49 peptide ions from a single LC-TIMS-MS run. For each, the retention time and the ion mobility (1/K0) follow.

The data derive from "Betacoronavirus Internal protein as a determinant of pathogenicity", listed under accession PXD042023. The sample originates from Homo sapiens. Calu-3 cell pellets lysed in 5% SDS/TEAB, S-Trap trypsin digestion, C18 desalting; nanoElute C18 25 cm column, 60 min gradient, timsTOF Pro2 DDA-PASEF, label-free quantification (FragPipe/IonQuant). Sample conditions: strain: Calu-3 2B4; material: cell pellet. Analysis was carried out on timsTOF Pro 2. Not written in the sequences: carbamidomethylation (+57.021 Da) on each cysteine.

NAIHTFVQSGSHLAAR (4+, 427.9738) RT 23.9 min; 1/K0 = 0.811
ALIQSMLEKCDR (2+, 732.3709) RT 31.1 min; 1/K0 = 0.999
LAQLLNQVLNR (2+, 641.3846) RT 41.1 min; 1/K0 = 0.964
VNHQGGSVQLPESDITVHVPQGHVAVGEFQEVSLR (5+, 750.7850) RT 40.9 min; 1/K0 = 0.998
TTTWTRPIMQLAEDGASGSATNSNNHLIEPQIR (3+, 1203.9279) RT 41.9 min; 1/K0 = 1.343
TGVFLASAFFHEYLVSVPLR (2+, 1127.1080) RT 53.5 min; 1/K0 = 1.355
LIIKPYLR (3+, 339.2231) RT 28.1 min; 1/K0 = 0.749
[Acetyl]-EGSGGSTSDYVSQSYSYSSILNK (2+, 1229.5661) RT 40.1 min; 1/K0 = 1.280
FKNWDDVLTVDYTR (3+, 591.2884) RT 40.9 min; 1/K0 = 0.827
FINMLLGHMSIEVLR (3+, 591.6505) RT 49.0 min; 1/K0 = 0.882
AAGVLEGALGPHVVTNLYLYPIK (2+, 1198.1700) RT 48.2 min; 1/K0 = 1.414
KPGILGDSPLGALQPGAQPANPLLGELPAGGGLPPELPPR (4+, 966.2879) RT 52.1 min; 1/K0 = 1.190
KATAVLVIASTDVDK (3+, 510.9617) RT 30.1 min; 1/K0 = 0.854
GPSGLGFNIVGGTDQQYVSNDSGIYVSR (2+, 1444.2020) RT 45.3 min; 1/K0 = 1.391
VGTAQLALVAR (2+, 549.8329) RT 30.9 min; 1/K0 = 0.898
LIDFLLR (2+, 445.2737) RT 48.5 min; 1/K0 = 0.808
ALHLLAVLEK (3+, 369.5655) RT 38.1 min; 1/K0 = 0.781
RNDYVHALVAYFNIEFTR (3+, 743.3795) RT 50.3 min; 1/K0 = 1.020
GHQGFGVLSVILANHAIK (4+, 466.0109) RT 42.6 min; 1/K0 = 0.815
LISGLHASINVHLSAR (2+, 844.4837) RT 32.2 min; 1/K0 = 1.147
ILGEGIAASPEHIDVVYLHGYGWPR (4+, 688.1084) RT 44.8 min; 1/K0 = 0.993
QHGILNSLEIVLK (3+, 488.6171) RT 43.0 min; 1/K0 = 0.784
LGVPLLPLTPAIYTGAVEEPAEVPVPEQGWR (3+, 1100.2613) RT 55.7 min; 1/K0 = 1.237
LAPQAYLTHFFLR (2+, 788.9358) RT 46.1 min; 1/K0 = 1.134
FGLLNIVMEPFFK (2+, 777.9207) RT 57.7 min; 1/K0 = 1.025
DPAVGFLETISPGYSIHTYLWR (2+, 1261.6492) RT 52.1 min; 1/K0 = 1.361
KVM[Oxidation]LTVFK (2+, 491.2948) RT 26.0 min; 1/K0 = 0.854
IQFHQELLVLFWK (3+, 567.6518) RT 50.2 min; 1/K0 = 0.855
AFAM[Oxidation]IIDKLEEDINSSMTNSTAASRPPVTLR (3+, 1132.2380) RT 50.6 min; 1/K0 = 1.208
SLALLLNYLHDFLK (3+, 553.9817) RT 56.3 min; 1/K0 = 0.871
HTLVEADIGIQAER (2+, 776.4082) RT 30.2 min; 1/K0 = 1.017
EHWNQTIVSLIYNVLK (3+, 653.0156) RT 55.0 min; 1/K0 = 0.916
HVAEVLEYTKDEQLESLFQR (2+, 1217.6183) RT 42.2 min; 1/K0 = 1.390
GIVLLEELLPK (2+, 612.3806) RT 52.5 min; 1/K0 = 0.974
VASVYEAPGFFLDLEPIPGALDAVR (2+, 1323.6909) RT 56.3 min; 1/K0 = 1.382
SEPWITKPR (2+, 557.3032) RT 18.9 min; 1/K0 = 0.883
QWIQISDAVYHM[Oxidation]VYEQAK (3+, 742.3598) RT 42.2 min; 1/K0 = 0.976
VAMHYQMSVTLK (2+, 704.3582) RT 29.5 min; 1/K0 = 1.016
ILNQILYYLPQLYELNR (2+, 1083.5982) RT 55.3 min; 1/K0 = 1.236
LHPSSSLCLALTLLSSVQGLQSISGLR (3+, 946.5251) RT 57.0 min; 1/K0 = 1.047
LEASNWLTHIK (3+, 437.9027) RT 34.4 min; 1/K0 = 0.776
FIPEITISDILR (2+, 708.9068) RT 51.9 min; 1/K0 = 1.013
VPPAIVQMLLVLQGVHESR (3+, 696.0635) RT 54.3 min; 1/K0 = 0.977
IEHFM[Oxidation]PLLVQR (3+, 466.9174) RT 31.2 min; 1/K0 = 0.786
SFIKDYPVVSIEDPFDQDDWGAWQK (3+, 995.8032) RT 51.2 min; 1/K0 = 1.034
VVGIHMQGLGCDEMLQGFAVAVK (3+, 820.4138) RT 46.8 min; 1/K0 = 1.065
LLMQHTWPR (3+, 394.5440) RT 25.7 min; 1/K0 = 0.736
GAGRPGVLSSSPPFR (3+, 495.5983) RT 25.8 min; 1/K0 = 0.811
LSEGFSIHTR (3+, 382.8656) RT 21.4 min; 1/K0 = 0.745